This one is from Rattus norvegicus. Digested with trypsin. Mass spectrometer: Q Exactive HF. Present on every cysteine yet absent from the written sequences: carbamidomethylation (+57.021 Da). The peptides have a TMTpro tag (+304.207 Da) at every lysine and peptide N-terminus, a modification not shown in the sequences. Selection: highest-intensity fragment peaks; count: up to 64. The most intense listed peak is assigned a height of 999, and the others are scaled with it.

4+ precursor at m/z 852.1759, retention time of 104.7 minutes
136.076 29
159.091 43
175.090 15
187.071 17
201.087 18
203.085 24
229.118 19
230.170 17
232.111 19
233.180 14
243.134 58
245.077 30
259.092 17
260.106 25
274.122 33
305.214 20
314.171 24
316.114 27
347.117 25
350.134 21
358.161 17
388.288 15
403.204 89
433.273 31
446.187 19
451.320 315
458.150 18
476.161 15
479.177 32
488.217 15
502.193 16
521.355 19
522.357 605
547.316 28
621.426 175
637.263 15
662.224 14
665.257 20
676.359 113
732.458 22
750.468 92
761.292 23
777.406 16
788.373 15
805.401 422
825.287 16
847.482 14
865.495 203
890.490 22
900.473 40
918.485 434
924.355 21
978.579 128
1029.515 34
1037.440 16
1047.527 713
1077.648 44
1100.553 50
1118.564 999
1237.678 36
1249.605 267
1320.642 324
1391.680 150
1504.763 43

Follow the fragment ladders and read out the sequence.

The uncharged mass of the precursor at m/z 852.1759 (4+) is 3404.674 Da.

Series: y; read from: C-terminus; start: water plus a proton (19.018):
y1 451.320: +432.302 = K(+304.21)
y2 522.357: +71.037 = A
y3 621.426: +99.069 = V
y4 750.468: +129.042 = E
y5 865.495: +115.027 = D
y6 978.579: +113.084 = L/I
y7 1077.648: +99.069 = V
y8 1237.678: +160.030 = C(+57.02)
From the last y ion to the whole peptide (MH+): 2168.00 = a gap of unknown composition

The b ladder begins at 1.007 (a proton) and is read from the N-terminus:
b1 433.273: +432.266 = Q with the terminal +304.21
b2 547.316: +114.043 = N
b3 676.359: +129.043 = E
b4 805.401: +129.042 = E
b5 918.485: +113.084 = L/I
b6 1047.527: +129.042 = E
b7 1118.564: +71.037 = A
b8 1249.605: +131.041 = M
b9 1320.642: +71.037 = A
b10 1391.680: +71.038 = A
b11 1504.763: +113.083 = L/I

Between the cleavages of b 1504.763 and y 1237.678, by the precursor mass: 664.25 = a gap of unknown composition

These singly charged ions give only part of the sequence: QNEELEAMAAL(664.25 Da)CVLDEVAK. Each L may be isoleucine.

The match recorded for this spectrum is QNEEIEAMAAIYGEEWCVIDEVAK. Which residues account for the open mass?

YGEEW accounts for the 664.25 gap (calc. 664.249).
Peptide mass: 3404.677 Da (calculated).

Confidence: almost certain, 99%
Interpreted peaks: 136.076 [imm(Y)] | 159.091 [imm(W)] | 175.090 [int. AM-CO] | 187.071 [int. GE] | 201.087 [int. EA] | 203.085 [int. AM] | 229.118 [int. ID] | 232.111 [int. CV-CO] | 243.134 [int. EI] | 245.077 [int. DE] | 259.092 [int. EE] | 260.106 [int. CV] | 274.122 [int. AMA] | 305.214 [whole tag] | 314.171 [int. IEA] | 316.114 [int. GEE] | 347.117 [int. WC] | 350.134 [int. YGE] | 358.161 [int. IDE] | 433.273 [b(1)] | 446.187 [int. WCV] | 451.320 [y(1)] | 458.150 [int. EWC-H2O] | 476.161 [int. EWC] | 479.177 [int. YGEE] | 488.217 [int. CVID] | 502.193 [int. GEEW] | 522.357 [y(2)] | 547.316 [b(2)] | 621.426 [y(3)] | 676.359 [b(3)] | 732.458 [y(4)-H2O] | 750.468 [y(4)] | 777.406 [a(4)] | 788.373 [b(4)-NH3] | 805.401 [b(4)] | 847.482 [y(5)-H2O] | 865.495 [y(5)] | 890.490 [a(5)] | 900.473 [b(5)-H2O] | 918.485 [b(5)] | 978.579 [y(6)] | 1029.515 [b(6)-H2O] | 1047.527 [b(6)] | 1077.648 [y(7)] | 1100.553 [b(7)-H2O] | 1118.564 [b(7)] | 1237.678 [y(8)] | 1249.605 [b(8)] | 1320.642 [b(9)] | 1391.680 [b(10)] | 1504.763 [b(11)]